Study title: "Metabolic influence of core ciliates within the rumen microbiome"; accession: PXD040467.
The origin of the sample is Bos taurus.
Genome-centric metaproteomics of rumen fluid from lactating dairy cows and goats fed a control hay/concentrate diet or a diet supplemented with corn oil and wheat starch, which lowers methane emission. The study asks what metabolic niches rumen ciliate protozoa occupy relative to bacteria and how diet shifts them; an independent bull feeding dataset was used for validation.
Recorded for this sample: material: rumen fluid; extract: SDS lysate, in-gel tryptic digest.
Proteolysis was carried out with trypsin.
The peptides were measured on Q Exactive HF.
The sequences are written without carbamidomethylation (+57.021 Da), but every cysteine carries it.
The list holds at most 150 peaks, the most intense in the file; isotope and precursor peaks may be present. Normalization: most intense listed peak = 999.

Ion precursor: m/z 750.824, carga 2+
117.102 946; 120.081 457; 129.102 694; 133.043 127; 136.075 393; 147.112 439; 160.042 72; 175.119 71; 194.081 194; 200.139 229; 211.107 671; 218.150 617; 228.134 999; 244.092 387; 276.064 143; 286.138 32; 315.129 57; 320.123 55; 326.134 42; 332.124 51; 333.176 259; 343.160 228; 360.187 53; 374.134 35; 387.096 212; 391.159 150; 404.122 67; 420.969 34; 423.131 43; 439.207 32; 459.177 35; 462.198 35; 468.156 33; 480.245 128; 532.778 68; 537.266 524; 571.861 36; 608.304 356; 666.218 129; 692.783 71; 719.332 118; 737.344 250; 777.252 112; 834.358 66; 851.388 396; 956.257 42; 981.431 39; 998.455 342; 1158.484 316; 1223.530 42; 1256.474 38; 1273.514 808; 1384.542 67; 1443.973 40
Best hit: VQDCFNEAGFDAK - 99%
Modifications: only the fixed ones; Calculated mass: 1499.6351 Da; Bonds covered: 11 of 12; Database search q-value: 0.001; Protein match: Uncharacterized protein (LOC785756, G3MXE3); Protein's organism: Bos taurus
Peak annotations:
120.081 → imm F
129.102 → y1-18
133.043 → imm C(cam)
147.112 → y1
200.139 → a2
211.107 → b2-17
218.150 → y2
228.134 → b2
244.092 → internal-QD
276.064 → internal-DC
315.129 → internal-NEA
320.123 → internal-GFD
326.134 → b3-17
333.176 → y3
343.160 → b3
391.159 → internal-FNE
404.122 → internal-QDC
423.131 → internal-DCF
462.198 → internal-FNEA
480.245 → y4
537.266 → y5
608.304 → y6
719.332 → y7-18
737.344 → y7
834.358 → y8-17
851.388 → y8
981.431 → y9-17
998.455 → y9
1158.484 → y10
1273.514 → y11
1384.542 → y12-17